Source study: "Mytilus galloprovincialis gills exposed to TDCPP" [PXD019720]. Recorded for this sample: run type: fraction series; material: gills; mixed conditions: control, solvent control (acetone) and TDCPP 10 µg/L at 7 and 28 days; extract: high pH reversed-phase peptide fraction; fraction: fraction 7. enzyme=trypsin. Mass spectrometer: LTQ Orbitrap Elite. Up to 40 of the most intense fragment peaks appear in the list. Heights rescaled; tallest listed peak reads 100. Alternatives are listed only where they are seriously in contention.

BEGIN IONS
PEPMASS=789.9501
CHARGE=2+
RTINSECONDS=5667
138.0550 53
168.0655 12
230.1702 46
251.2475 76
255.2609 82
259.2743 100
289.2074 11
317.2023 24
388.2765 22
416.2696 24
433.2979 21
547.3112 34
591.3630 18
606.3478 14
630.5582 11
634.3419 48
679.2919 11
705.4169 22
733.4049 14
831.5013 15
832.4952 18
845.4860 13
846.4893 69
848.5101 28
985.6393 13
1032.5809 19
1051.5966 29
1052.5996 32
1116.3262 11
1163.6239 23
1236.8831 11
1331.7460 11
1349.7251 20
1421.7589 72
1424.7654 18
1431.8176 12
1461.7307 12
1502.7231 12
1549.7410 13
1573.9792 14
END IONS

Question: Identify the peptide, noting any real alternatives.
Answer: (tmt)-SVMSVGPTGTGK(tmt)
ID confidence: high
Close rivals: none close

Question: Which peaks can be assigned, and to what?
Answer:
y7+: 846.49
b4+: 634.34
cleaved tag: 230.17
b3+: 547.31
b1+: 317.20
b2+: 416.27
y10+: 1163.62
a2+: 388.28
a5+: 705.42
y2+: 433.30
y9+: 1032.58
y4+: 591.36
a4+: 606.35
b5+: 733.40
a1+: 289.21

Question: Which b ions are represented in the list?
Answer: b1, b2, b3, b4 and b5.

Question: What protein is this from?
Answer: Dynein heavy chain, axonemal (MGAL_10B021049, A0A8B6GFB5), residues 2188 to 2199.

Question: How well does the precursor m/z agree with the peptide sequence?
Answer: The computed m/z is 789.9499; the error is therefore +0.2 ppm.